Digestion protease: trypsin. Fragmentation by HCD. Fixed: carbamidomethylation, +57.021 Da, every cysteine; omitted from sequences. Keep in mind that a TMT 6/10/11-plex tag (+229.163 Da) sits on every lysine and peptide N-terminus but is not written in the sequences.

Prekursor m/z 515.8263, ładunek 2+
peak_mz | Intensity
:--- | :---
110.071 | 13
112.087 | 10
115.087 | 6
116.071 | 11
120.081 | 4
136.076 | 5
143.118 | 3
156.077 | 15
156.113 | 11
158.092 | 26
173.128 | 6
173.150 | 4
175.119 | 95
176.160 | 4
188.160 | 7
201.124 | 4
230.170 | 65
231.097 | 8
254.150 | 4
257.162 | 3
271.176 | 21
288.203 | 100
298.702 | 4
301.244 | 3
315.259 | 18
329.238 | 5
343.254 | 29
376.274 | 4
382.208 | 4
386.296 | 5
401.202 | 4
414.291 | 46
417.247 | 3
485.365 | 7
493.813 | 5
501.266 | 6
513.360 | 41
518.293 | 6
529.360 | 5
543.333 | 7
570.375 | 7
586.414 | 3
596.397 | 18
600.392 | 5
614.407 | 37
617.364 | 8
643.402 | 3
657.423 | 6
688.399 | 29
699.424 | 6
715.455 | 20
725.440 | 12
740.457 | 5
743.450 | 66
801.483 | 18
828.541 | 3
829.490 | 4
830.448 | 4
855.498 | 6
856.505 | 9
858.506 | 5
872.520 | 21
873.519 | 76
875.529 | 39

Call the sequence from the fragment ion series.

Neutral precursor mass: 1029.638 Da, from m/z 515.8263 at charge 2+.

y series (read from the C-terminus; start 19.018, water plus a proton):
y1 175.119: +156.101 = R
y2 288.203: +113.084 = L/I
y3 417.247: +129.044 = E
y4 518.293: +101.046 = T
y5 617.364: +99.071 = V
y6 688.399: +71.035 = A
Subtract the last y ion from the whole peptide (MH+): 342.25 = L/I with the terminal +229.16

b ions, from the N-terminus, starting at a proton (1.007):
b1 343.254: +342.247 = L/I with the terminal +229.16
b2 414.291: +71.037 = A
b3 513.360: +99.069 = V
b4 614.407: +101.047 = T
b5 743.450: +129.043 = E
The whole peptide (MH+ - H2O) lies 269.18 above the last b ion, matching perhaps L/I + R (order unknown)

For the matched peptide, LAVTELR, the calculated mass is 1029.639 Da. The mass differences alone cannot distinguish L from I.

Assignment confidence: 99%
Peak annotations: 288.20 [y2], 175.12 [y1], 743.45 [b5], 230.17 [whole tag], 414.29 [b2], 513.36 [b3], 614.41 [b4], 343.25 [b1], 688.40 [y6], 158.09 [y1-NH3], 271.18 [y2-NH3], 715.46 [a5], 315.26 [a1], 596.40 [b4-H2O], 725.44 [b5-H2O], 112.09 [imm(R-NH3)], 231.10 [int(TE)], 617.36 [y5], 485.37 [a3], 518.29 [y4], 501.27 [y4-NH3], 173.13 [int(VT-CO)], 386.30 [a2], 201.12 [int(VT)], 401.20 [int(AVTE)], 417.25 [y3], 586.41 [a4]